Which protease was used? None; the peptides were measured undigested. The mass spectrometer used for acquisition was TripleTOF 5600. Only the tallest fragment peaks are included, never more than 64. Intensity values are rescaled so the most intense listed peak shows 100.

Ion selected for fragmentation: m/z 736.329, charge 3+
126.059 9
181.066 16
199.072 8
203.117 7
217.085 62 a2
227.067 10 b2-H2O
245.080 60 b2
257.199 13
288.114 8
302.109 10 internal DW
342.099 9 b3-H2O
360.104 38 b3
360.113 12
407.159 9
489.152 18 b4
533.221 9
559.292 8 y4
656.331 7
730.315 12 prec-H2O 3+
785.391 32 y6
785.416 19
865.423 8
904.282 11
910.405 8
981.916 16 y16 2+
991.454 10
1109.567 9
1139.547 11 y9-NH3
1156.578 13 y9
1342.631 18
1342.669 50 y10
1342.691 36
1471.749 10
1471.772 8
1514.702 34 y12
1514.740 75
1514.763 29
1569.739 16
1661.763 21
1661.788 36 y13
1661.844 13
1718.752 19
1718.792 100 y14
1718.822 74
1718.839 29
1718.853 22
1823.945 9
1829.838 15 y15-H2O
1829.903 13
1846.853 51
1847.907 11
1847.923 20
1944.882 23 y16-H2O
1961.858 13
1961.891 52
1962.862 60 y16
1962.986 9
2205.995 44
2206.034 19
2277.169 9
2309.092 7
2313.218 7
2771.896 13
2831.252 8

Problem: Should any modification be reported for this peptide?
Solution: No, none.

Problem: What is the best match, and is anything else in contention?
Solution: DEDEGFGDWSQRPEQRQQ (0.90)

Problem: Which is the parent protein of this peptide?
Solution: Lymphocyte-specific protein 1 (LSP1, P33241), residues 76 to 93.

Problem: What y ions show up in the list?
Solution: y4, y6, y9, y10, y12, y13, y14 and y16.